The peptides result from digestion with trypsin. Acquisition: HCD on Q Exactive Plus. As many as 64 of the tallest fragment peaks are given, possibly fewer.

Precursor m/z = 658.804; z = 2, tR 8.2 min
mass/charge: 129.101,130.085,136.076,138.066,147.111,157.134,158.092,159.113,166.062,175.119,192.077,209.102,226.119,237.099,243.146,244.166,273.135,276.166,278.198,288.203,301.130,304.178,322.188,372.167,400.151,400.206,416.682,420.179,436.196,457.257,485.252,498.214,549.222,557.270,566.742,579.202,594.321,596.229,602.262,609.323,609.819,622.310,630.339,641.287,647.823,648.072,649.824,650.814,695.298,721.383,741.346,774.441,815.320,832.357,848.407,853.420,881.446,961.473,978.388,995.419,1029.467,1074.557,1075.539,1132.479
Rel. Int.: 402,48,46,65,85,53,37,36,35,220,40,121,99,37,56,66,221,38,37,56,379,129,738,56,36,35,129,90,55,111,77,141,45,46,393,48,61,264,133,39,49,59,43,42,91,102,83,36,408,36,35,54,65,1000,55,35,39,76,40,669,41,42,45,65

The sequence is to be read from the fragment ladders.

A precursor at m/z 658.804 with charge 2+ means a neutral mass of 1315.593 Da.

y ladder, read from the C-terminal end, beginning with water plus a proton (19.018):
y1 175.119: +156.101 = R
y2 276.166: +101.047 = T
y3 436.196: +160.030 = C(+57.02)
y4 596.229: +160.033 = C(+57.02)
y5 695.298: +99.069 = V
y6 832.357: +137.059 = H
y7 995.419: +163.062 = Y
y8 1132.479: +137.060 = H
From the final y ion to the full peptide (MH+): 184.12 = a gap (could be A + L/I, in either order)

b-ion ladder, read starting at the N-terminus, from a single proton (1.007):
b 322.188: +321.181 = a gap, left open
b 485.252: +163.064 = Y
b 622.310: +137.058 = H
b 721.383: +99.073 = V

Result: [gap 184.12]HYHVC(cam)C(cam)TR, incomplete where a mass is shown.

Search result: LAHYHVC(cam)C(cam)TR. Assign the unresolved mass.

184.12 Da is LA, whose residues add up to 184.121.
The whole peptide comes to 1315.591 Da, against 1315.593 measured.

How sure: confident, 99%
Labelled peaks: {"175.119": "y1 +R", "276.166": "y2 +T", "436.196": "y3 +C(cam)", "596.229": "y4 +C(cam)", "695.298": "y5 +V", "832.357": "y6 +H", "416.682": "y6 2+", "995.419": "y7 +Y", "498.214": "y7 2+", "1132.479": "y8 +H", "566.742": "y8 2+", "602.262": "y9 2+ +A", "322.188": "b3 +LAH", "485.252": "b4 +Y", "622.310": "b5 +H", "721.383": "b6 +V", "158.092": "y1-NH3", "579.202": "y4-NH3", "978.388": "y7-NH3", "304.178": "b3-H2O", "157.134": "a2", "457.257": "a4", "209.102": "internal AH", "273.135": "internal HY-CO", "301.130": "internal HY", "372.167": "internal AHY", "136.076": "Y immonium"}